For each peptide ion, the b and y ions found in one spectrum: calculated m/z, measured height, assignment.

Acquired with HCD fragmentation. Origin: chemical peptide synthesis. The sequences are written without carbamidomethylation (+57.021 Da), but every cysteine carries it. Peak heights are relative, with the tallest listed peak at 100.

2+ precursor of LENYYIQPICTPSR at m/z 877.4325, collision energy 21
1511.731;1 "y12" / 1397.688;3 "y11"
1395.661;2 "b11" / 1294.614;3 "b10"
1234.625;21 "y10" / 1134.583;3 "b9"
1071.562;35 "y9" / 1021.499;1 "b8"
958.477;65 "y8" / 924.446;32 "b7"
830.419;100 "y7" / 820.891;1 "y13²⁺"
796.388;25 "b6" / 756.369;9 "y12²⁺"
733.366;2 "y6" / 699.348;2 "y11²⁺"
683.304;22 "b5" / 620.282;11 "y5"
617.816;1 "y10²⁺" / 536.284;1 "y9²⁺"
520.240;13 "b4" / 460.251;8 "y4"
359.204;10 "y3" / 357.177;11 "b3"
243.134;4 "b2" / 175.119;1 "y1"

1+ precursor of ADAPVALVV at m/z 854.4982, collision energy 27
737.419;52 "b8" / 668.434;4 "y7"
638.351;100 "b7" / 597.397;20 "y6"
525.267;61 "b6" / 454.230;48 "b5"
401.276;2 "y4" / 355.161;15 "b4"
258.108;7 "b3" / 217.155;5 "y2"

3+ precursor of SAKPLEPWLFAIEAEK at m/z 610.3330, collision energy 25
1240.672;1 "b11" / 1203.641;3 "y10"
1169.635;1 "b10" / 1106.588;4 "y9"
1022.567;14 "b9" / 920.509;32 "y8"
909.483;41 "b8" / 871.480;1 "y15²⁺"
835.961;2 "y14²⁺" / 807.425;100 "y7"
777.422;1 "b14²⁺" / 771.914;2 "y13²⁺"
741.903;1 "b13²⁺" / 723.404;13 "b7"
677.382;1 "b12²⁺" / 660.356;49 "y6"
626.351;43 "b6" / 620.840;3 "b11²⁺"
602.324;27 "y10²⁺" / 589.319;28 "y5"
585.321;6 "b10²⁺" / 553.798;1 "y9²⁺"
511.787;22 "b9²⁺" / 497.308;3 "b5"
476.235;9 "y4" / 460.758;8 "y8²⁺"
455.245;15 "b8²⁺" / 404.216;16 "y7²⁺"
384.224;1 "b4" / 362.205;14 "b7²⁺"
347.193;6 "y3" / 330.682;1 "y6²⁺"
313.679;3 "b6²⁺" / 295.163;1 "y5²⁺"
287.171;3 "b3" / 276.155;2 "y2"
249.158;1 "b5²⁺" / 159.076;3 "b2"
147.113;2 "y1"

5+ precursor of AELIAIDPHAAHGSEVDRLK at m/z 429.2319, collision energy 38
1182.623;21 "y11" / 1111.585;29 "y10"
1040.548;24 "y9" / 903.489;77 "y8"
846.468;26 "y7" / 759.436;24 "y6"
708.871;52 "y13²⁺" / 660.344;45 "y12²⁺"
630.393;41 "y5" / 591.815;32 "y11²⁺"
556.296;10 "y10²⁺" / 531.325;33 "y4"
520.778;29 "y9²⁺" / 472.916;33 "y13³⁺"
452.248;11 "y8²⁺" / 440.565;28 "y12³⁺"
416.298;37 "y3" / 314.171;26 "b3"
260.197;11 "y2" / 208.653;5 "y3²⁺"
201.087;100 "b2" / 147.113;50 "y1"

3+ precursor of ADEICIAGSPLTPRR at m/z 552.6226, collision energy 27
954.548;1 "y9" / 792.912;5 "y14²⁺"
773.350;1 "b7" / 735.398;14 "y13²⁺"
702.313;1 "b6" / 670.877;25 "y12²⁺"
614.335;100 "y11²⁺" / 589.229;3 "b5"
534.320;31 "y10²⁺" / 477.778;35 "y9²⁺"
442.259;16 "y8²⁺" / 429.198;5 "b4"
428.273;1 "y3" / 413.748;1 "y7²⁺"
370.232;2 "y6²⁺" / 316.114;22 "b3"
187.071;12 "b2" / 175.119;1 "y1"

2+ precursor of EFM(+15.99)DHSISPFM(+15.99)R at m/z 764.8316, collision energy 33
1105.510;20 "y9" / 990.483;25 "y8"
963.388;15 "b8" / 876.356;15 "b7"
853.424;93 "y7" / 766.392;56 "y6"
763.272;34 "b6" / 700.310;12 "y11²⁺"
676.240;31 "b5" / 653.308;100 "y5"
626.776;19 "y10²⁺" / 566.276;58 "y4"
495.745;48 "y8²⁺" / 424.154;9 "b3"
322.154;6 "y2" / 277.118;22 "b2"
175.119;52 "y1"

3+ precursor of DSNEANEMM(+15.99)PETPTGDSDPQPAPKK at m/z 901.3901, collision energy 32
1664.813;16 "y16" / 1438.717;10 "y14"
1337.670;57 "y13" / 1139.569;11 "y11"
1129.009;12 "y21²⁺" / 1093.491;8 "y20²⁺"
971.948;10 "y18²⁺" / 967.521;11 "y9"
906.428;14 "y17²⁺" / 832.910;48 "y16²⁺"
765.462;100 "y7" / 760.274;8 "b7"
719.862;19 "y14²⁺" / 669.338;33 "y13²⁺"
540.350;43 "y5" / 517.189;9 "b5"
446.152;16 "b4" / 383.235;9 "y7²⁺"
372.261;34 "y3" / 317.109;14 "b3"
203.066;7 "b2"